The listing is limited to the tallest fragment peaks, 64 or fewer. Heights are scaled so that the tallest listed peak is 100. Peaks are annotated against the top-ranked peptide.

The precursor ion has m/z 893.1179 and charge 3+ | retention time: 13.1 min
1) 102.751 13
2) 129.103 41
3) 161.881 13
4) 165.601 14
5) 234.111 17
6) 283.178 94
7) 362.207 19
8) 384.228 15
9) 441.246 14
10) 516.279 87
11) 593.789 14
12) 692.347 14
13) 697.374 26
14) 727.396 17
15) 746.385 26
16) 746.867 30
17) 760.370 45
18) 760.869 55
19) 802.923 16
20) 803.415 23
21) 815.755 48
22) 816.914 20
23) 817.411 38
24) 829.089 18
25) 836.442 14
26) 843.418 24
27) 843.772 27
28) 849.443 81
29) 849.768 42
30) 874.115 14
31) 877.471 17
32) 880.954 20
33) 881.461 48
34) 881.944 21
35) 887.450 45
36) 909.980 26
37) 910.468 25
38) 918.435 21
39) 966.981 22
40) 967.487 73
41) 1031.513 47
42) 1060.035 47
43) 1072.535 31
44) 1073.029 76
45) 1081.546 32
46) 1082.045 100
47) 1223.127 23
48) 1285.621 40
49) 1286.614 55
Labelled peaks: 234.111 (y2) | 283.178 (int PGK) | 362.207 (y3) | 384.228 (int TPGK) | 516.279 (y5) | 760.370 (b14++) | 760.869 (b14++ iso1) | 816.914 (b15++) | 817.411 (b15++ iso1) | 880.954 (b16++) | 887.450 (parent-NH3+++) | 966.981 (b18++) | 1031.513 (y20++) | 1072.535 (b21-H2O++) | 1073.029 (b21-NH3++) | 1081.546 (b21++) | 1285.621 (b12) | 1286.614 (b12 iso1)
Top hit: AAGYRPHTSWSAPHIKGN[Deamidated]GATPGKTN
Assignment confidence: moderate
Precursor neutral mass: 2676.332 Da

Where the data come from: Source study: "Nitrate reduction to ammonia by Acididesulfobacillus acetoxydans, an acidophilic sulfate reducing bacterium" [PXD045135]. Species: Acididesulfobacillus acetoxydans. Sample details: strain: DSM 29876; material: cells; medium: anoxic basal medium with glycerol and yeast extract; time: mid-exponential phase; treatment: sulfate as electron acceptor (20 mM sulfate). Digestion: trypsin. Mass spectrometer Orbitrap Exploris 480, fragmentation HCD.